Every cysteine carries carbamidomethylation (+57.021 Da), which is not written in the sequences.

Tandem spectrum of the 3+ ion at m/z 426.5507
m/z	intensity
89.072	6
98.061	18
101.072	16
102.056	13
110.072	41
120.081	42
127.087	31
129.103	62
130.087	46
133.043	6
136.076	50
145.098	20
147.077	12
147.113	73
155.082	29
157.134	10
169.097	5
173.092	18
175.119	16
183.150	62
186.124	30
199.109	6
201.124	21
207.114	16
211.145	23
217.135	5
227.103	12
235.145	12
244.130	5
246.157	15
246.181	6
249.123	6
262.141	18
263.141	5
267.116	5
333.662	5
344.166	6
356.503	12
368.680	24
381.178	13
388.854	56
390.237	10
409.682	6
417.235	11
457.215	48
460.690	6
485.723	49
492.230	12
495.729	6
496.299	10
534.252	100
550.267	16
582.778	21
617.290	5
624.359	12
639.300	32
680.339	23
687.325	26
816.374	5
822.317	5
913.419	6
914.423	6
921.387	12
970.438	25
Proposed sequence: LPPGPEHCSGVK - 99%
Modified residues: only the fixed ones
Backbone bonds with an ion: 10 of 11
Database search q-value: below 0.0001
Protein match: Nuclear pore membrane glycoprotein 210 (Nup210, Q9QY81)
Order not fixed by the main ion series: S9-G10
What each peak is:
147.113  y1
246.181  y2
390.237  y4
550.267  y5
687.325  y6
344.166  y6²⁺
816.374  y7
913.419  y8
457.215  y8²⁺
970.438  y9
485.723  y9²⁺
534.252  y10²⁺
356.503  y10³⁺
582.778  y11²⁺
388.854  y11³⁺
211.145  b2
129.103  y1-H2O
130.087  y1-NH3
183.150  a2
127.087  int PG-CO
155.082  int PG
199.109  int PE-CO
227.103  int PE
244.130  int SGV
381.178  int PGPE
102.056  imm(E)
110.072  imm(H)
133.043  imm(C(cam))
914.423  y8 isotope

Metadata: The sample comes from Mus musculus. Sample details: strain: RENCA; tumor type: renal cancer; extract: membrane-enriched fraction. The digest was prepared with trypsin. Data were collected with HCD fragmentation on Q Exactive.